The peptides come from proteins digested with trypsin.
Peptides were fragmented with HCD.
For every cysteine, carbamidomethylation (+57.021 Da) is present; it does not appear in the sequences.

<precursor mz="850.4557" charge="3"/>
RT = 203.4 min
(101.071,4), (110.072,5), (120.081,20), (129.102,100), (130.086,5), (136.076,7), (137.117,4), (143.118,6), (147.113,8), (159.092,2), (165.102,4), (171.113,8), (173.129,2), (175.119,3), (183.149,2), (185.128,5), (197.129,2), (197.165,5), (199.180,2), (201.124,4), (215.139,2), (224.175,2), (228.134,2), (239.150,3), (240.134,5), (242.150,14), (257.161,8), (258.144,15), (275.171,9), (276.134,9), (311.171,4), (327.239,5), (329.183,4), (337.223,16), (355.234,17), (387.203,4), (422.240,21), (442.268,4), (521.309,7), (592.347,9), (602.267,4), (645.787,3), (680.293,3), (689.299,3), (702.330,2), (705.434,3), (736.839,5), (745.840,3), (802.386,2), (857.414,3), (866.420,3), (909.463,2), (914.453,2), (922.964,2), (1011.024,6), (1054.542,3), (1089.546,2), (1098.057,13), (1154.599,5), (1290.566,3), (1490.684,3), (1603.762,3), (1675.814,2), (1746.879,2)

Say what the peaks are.
imm Q (101.07) | imm F (120.08) | y1-H2O (129.10) | y1-NH3 (130.09) | int. AV-CO (143.12) | y1 (147.11) | int. AV (171.11) | int. IS-CO (173.13) | int. IA (185.13) | int. IS (201.12) | b2 (242.15) | y2-H2O (257.16) | y2-NH3 (258.14) | y2 (275.17) | int. FQ (276.13) | a3 (327.24) | b3-H2O (337.22) | b3 (355.23) | y3 (422.24) | b4 (442.27) | y4 (521.31) | y5 (592.35) | y6 (705.43) | b15-H2O++ (857.41) | b15++ (866.42) | b16-NH3++ (914.45) | b16++ (922.96) | y17++ (1011.02) | y18++ (1054.54) | y19-NH3++ (1089.55) | y19++ (1098.06) | y20++ (1154.60)

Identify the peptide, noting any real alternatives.
* (+42.01)-AKISSPTETERCIESLIAVFQK - 99%

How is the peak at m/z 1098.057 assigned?
The ion observed at m/z 1098.057 is y19++. It represents the last 19 residues (SSPTETERCIESLIAVFQK), charge 2+.

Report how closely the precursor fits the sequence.
The calculated m/z equals 850.4475; accordingly, the error equals +9.6 ppm.

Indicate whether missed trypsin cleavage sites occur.
Uncut after K2 and R11; total 2.

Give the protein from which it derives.
Protein S100-A11 (S100A11, P31949), residues 2 to 23.